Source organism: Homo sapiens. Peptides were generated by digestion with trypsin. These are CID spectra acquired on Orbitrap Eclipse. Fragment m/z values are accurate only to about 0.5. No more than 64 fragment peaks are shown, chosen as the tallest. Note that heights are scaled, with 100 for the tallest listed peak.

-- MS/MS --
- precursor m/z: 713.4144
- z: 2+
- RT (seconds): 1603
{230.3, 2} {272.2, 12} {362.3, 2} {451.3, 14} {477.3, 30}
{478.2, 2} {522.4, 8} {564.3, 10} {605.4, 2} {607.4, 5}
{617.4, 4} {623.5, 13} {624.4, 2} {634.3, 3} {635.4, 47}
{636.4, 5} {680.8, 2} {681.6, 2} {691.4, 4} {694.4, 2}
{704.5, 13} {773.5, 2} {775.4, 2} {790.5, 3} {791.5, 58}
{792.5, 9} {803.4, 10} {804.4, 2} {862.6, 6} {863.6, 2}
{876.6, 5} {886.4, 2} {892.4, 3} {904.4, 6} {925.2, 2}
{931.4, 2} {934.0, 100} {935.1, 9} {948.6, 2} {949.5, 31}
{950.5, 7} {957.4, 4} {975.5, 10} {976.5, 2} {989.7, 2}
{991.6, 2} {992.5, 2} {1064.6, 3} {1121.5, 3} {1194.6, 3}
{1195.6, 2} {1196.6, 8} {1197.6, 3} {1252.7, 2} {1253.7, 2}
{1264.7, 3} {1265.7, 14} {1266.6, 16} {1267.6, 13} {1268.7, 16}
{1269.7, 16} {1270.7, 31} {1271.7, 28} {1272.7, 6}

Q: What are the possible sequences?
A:
1. [TMTpro]-GDSAPATAK[TMTpro]: firm

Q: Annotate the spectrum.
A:
362.3	b1
451.3	y1
477.3	b2
478.2	b2 isotope
522.4	y2
564.3	b3
607.4	a4
617.4	b4-H2O
623.5	y3
624.4	y3 isotope
635.4	b4
636.4	b4 isotope
704.5	precursor-H2O^2
773.5	y5-H2O
791.5	y5
792.5	y5 isotope
803.4	b6
804.4	b6 isotope
862.6	y6
863.6	y6 isotope
904.4	b7
949.5	y7
950.5	y7 isotope
957.4	b8-H2O
975.5	b8
976.5	b8 isotope
1064.6	y8

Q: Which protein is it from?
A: Paralemmin-1 (PALM, O75781), residues 101 to 109.